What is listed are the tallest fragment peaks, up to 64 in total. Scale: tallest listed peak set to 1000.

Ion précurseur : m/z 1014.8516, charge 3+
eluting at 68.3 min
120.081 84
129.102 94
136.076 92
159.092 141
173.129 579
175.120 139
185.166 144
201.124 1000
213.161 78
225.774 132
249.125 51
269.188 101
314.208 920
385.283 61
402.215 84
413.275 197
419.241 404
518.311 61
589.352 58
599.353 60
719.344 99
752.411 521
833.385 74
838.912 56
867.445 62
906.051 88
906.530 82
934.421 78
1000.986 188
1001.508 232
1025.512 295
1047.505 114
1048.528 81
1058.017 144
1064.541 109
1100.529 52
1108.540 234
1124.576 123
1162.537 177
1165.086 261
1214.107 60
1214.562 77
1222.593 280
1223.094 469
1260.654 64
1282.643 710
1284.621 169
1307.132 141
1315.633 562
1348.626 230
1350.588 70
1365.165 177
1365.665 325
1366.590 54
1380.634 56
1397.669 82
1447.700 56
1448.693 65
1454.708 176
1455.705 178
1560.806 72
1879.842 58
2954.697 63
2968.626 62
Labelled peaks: none
Suggested sequence: unidentified

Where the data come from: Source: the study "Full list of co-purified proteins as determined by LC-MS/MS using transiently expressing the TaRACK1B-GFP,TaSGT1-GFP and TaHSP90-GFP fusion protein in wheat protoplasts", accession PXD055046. The sample was sourced from Triticum aestivum. The sample: material: protoplasts; genotype: transient expression of TaSGT1-GFP; treatment: bait TaSGT1-GFP; time: 16 h after transfection; extract: immunoprecipitation eluate. The enzyme used for digestion was trypsin. Fragmentation = HCD.